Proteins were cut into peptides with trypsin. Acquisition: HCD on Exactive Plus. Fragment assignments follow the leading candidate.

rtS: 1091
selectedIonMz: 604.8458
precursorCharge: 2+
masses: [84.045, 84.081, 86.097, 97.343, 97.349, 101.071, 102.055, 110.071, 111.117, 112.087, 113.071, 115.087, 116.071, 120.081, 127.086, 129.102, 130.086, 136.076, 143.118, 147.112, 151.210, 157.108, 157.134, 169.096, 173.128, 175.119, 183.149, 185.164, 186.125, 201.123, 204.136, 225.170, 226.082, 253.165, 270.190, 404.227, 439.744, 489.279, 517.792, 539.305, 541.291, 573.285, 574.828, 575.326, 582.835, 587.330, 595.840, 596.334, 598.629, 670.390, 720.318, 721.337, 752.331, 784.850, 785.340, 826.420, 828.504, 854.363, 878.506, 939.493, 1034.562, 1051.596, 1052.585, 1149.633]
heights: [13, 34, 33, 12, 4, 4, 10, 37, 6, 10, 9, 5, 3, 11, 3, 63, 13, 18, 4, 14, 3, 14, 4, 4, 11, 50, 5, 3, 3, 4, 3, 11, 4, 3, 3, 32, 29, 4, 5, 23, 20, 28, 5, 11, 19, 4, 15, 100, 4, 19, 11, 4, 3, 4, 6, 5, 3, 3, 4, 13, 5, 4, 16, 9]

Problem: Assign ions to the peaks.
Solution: 175.119 is y1, 539.305 is y5, 826.420 is y8, 939.493 is y9, 1052.585 is y10, 270.190 is b2, 670.390 is b6, 404.227 is b7²⁺, 439.744 is b8²⁺, 489.279 is b9²⁺, 1034.562 is b10, 517.792 is b10²⁺, 157.108 is y1-H2O, 253.165 is b2-NH3, 595.840 is precursor-H2O²⁺, 596.334 is precursor-NH3²⁺, 84.045 is Imm-E-H2O, 86.097 is Imm-L/I, 102.055 is Imm-E, 110.071 is Imm-H, 112.087 is Imm-R-NH3

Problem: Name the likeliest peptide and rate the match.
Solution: RLLTGEHAVGR [99%]

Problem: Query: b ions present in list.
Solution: b2, b6, b7, b8, b9 and b10.

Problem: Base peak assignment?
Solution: mz=596.334; ion=precursor-NH3²⁺; description=the whole peptide after loss of ammonia

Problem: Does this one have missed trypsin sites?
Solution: The chain stayed uncut after R1, which makes 1.